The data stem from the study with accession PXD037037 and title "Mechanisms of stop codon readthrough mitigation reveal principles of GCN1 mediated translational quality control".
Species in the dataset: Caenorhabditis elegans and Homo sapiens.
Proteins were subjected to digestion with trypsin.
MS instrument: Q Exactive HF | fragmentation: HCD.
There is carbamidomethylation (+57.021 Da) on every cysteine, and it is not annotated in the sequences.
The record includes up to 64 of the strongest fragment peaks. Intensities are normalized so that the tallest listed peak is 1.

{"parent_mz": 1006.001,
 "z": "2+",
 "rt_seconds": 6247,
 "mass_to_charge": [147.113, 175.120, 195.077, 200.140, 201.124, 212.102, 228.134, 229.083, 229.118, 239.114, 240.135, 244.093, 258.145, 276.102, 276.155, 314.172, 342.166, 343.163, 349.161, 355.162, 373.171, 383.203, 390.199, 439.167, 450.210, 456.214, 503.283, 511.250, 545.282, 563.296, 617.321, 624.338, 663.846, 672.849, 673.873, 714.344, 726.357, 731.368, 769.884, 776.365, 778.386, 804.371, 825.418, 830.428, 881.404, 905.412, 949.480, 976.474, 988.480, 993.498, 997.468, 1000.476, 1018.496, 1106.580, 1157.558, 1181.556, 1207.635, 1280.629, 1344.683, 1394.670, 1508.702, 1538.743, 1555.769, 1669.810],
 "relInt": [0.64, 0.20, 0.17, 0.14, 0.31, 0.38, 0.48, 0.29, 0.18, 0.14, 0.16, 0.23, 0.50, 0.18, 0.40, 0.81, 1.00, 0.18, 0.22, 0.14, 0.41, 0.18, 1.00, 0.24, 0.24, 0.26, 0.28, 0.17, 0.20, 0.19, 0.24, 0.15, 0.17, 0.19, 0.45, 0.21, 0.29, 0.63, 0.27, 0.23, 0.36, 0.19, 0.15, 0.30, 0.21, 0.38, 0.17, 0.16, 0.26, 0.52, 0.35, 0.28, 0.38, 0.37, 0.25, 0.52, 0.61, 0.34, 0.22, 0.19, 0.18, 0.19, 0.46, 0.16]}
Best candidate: [Acetyl]-ADINPNHTIYVNNLNEK, probability 0.99
Modified residues: acetylation on the N-terminus; Formula: C87H135N25O30; Protein: RRM domain-containing protein (rnp-3, Q21323); Neutral mass: 2009.987 Da
Peak identities: y1 147.113, int(IN-CO) 200.140, int(DI-CO) 201.124, int(NP) 212.102, int(IN) 228.134, b2 229.083, int(DI) 229.118, int(HT) 239.114, int(NE) 244.093, y2-H2O 258.145, y2 276.155, a3 314.172, b3 342.166, int(DIN) 343.163, int(PNH) 349.161, y3-NH3 373.171, y3 390.199, int(PNHT) 450.210, b4 456.214, y4 503.283, y9-NH3^2+ 545.282, int(PNHTI) 563.296, y5 617.321, y11-H2O^2+ 663.846, y11^2+ 672.849, y6-NH3 714.344, int(PNHTIY) 726.357, y6 731.368, y13-NH3^2+ 769.884, a7 776.365, y13^2+ 778.386, b7 804.371, y7 830.428, b8 905.412, y16^2+ 949.480, y8-NH3 976.474, y8 993.498, prec-NH3^2+ 997.468, b9-H2O 1000.476, b9 1018.496, y9 1106.580, b10 1181.556, y10 1207.635, b11 1280.629, y11 1344.683, b12 1394.670, b13 1508.702, y13-NH3 1538.743, y13 1555.769, y14 1669.810